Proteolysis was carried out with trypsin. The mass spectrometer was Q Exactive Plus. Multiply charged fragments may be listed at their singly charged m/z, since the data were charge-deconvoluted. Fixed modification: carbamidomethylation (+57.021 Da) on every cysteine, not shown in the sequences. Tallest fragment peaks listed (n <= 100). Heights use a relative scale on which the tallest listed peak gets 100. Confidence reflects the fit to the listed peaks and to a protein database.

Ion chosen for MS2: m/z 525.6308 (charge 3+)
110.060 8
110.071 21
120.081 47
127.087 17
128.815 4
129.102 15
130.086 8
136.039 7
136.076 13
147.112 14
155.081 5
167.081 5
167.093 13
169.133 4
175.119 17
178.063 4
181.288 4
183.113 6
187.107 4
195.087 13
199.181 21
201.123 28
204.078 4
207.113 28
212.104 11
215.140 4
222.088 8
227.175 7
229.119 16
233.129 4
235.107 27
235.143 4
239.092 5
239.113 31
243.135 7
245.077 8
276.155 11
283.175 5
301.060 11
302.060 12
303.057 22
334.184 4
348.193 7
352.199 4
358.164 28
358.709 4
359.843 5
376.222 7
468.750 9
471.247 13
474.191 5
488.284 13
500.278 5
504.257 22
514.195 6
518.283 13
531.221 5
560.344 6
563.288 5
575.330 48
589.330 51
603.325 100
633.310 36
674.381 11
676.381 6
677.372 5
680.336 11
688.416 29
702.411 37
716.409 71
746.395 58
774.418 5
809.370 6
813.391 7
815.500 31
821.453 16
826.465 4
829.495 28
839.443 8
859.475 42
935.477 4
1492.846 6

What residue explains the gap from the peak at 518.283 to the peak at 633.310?
The separation is 115.027, consistent with aspartate (D) at residue mass 115.027.

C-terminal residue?
Lysine, written K.

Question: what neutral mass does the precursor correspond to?
1573.871 Da, calculated as (m/z − 1.00728) × 3.

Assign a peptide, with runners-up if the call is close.
#1 RPYSVILLDEIEK [near certain]

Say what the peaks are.
mz,ion
129.102,y1-H2O
130.086,y1-NH3
136.076,imm Y
147.112,y1
276.155,y2
358.164,int LDE
358.709,b6²⁺
471.247,int LLDE
504.257,b4
518.283,y4
575.330,a5
603.325,b5
633.310,y5
688.416,a6
716.409,b6
746.395,y6
829.495,b7
859.475,y7

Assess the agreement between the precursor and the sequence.
The deviation from the calculated m/z of 525.6311 is -0.6 ppm.